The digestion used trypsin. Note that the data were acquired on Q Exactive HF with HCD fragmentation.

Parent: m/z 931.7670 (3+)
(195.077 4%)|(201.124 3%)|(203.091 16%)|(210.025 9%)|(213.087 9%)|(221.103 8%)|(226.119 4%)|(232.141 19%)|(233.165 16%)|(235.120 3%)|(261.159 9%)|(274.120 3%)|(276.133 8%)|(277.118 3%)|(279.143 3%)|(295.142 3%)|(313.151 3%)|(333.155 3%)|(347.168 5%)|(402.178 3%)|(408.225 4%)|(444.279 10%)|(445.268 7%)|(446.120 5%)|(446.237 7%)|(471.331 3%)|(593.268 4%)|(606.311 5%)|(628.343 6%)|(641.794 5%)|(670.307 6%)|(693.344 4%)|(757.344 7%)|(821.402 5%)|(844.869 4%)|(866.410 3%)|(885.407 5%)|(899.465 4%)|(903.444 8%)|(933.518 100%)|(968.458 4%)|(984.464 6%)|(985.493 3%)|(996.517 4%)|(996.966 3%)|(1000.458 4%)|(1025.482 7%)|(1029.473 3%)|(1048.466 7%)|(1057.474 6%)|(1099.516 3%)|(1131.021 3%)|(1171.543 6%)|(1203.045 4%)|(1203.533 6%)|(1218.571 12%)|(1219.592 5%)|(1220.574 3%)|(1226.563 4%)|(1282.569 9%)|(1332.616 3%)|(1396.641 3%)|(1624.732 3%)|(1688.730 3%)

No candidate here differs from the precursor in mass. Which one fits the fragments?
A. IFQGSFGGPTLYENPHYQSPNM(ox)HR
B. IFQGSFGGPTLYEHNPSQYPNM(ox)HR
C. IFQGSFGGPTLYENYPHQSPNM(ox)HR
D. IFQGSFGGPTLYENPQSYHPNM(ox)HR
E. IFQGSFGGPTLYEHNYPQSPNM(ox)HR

Chosen: A (IFQGSFGGPTLYENPHYQSPNM(ox)HR).

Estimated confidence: confident, 99%
Fragment annotation: 233.165 is a2 | 261.159 is b2 | 295.142 is int. QSP-H2O | 313.151 is int. QSP | 333.155 is int. FQG | 446.237 is b4 | 593.268 is y9++ | 606.311 is y5-CH4SO | 641.794 is y10++ | 670.307 is y5 | 693.344 is y6-CH4SO | 757.344 is y6 | 821.402 is y7-CH4SO | 844.869 is y13++ | 885.407 is y7 | 968.458 is y16-CH4SO++ | 984.464 is y8-CH4SO | 1000.458 is y16++ | 1025.482 is y18-CH4SO++ | 1048.466 is y8 | 1057.474 is y18++ | 1131.021 is y19++ | 1203.045 is y21++ | 1282.569 is y10 | 1332.616 is y11-CH4SO | 1396.641 is y11 | 1624.732 is y13-CH4SO | 1688.730 is y13